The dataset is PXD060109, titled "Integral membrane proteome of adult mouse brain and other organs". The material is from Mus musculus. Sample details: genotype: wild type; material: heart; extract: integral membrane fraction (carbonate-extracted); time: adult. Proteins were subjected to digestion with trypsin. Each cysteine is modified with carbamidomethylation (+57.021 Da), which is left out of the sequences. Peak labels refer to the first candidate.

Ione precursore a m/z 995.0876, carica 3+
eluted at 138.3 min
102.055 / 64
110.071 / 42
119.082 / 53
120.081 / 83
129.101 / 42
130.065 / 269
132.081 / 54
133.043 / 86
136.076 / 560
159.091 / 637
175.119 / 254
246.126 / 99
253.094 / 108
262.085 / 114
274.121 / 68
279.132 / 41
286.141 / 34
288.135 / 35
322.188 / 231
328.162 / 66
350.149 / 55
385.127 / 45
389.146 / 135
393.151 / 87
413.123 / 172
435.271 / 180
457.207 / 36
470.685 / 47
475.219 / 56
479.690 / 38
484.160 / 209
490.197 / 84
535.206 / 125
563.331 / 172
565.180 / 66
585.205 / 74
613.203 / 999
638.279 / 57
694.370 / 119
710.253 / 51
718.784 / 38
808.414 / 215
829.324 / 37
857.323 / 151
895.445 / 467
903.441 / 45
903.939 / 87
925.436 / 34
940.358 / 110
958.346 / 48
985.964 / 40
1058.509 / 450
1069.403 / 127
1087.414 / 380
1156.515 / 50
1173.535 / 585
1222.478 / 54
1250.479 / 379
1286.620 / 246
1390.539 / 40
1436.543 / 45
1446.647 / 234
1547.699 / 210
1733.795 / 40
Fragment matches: y1 175.119, y2 322.188, y3 435.271, y4 563.331, y5 694.370, y6 808.414, y7 895.445, y8 1058.509, y9 1173.535, y10 1286.620, y11 1446.647, y12 1547.699, b2 253.094, b3 413.123, b4 484.160, b5 613.203, b6 710.253, b7 857.323, b8(2+) 479.690, b9 1087.414, b10 1250.479, b11(2+) 718.784, y9-NH3 1156.515, b8-H2O 940.358, b8-H2O(2+) 470.685, b9-H2O 1069.403, b9-H2O(2+) 535.206, a3 385.127, a5 585.205, a7 829.324, a10 1222.478, int(CL-CO) 246.126, int(TC) 262.085, int(CL) 274.121, int(WT) 288.135, int(YW) 350.149, int(CLD) 389.146, int(EPFT) 475.219, int(TCLD) 490.197, int(PFTEY) 638.279, imm. E 102.055, imm. H 110.071, imm. F 120.081, imm. C(cam) 133.043, imm. Y 136.076, imm. W 159.091
Best match: (+27.99)-SHCAEPFTEYWTCLDYSNMQLFR [tentative] or S(+27.99)HCAEPFTEYWTCLDYSNMQLFR [tentative]
From protein: NADH dehydrogenase [ubiquinone] 1 alpha subcomplex subunit 8 (Ndufa8, Q9DCJ5) | Position in protein: 76-98